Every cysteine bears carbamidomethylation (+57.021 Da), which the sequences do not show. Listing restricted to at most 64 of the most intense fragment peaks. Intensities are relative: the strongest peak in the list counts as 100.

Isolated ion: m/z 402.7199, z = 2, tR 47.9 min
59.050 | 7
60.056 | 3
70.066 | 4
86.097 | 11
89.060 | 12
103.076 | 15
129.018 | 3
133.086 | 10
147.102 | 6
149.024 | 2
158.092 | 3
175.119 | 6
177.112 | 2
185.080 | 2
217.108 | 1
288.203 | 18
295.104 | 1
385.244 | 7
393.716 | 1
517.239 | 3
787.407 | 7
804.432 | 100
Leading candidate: RSGSEIR (strong, 90%)
Modified residues: none
Monoisotopic mass: 803.4250 Da
Mass error: +0.4 ppm
Share of listed intensity explained: 63%
Bonds covered: 2 of 6
Organism: Helicobacter pylori
Precursor neutral mass: 803.425 Da
Peaks accounted for:
59.050 | 7 = ?
60.056 | 3 = ?
70.066 | 4 = ?
86.097 | 11 = imm L/I
89.060 | 12 = ?
103.076 | 15 = ?
129.018 | 3 = ?
133.086 | 10 = ?
147.102 | 6 = ?
149.024 | 2 = ?
158.092 | 3 = y1-NH3
175.119 | 6 = y1
177.112 | 2 = ?
185.080 | 2 = ?
217.108 | 1 = ?
288.203 | 18 = y2
295.104 | 1 = ?
385.244 | 7 = ?
393.716 | 1 = prec-H2O++
517.239 | 3 = b5
787.407 | 7 = ?
804.432 | 100 = prec

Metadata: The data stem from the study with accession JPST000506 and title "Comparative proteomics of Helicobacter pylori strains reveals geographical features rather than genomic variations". Experimental condition: organism: Helicobacter pylori. Protease used: trypsin.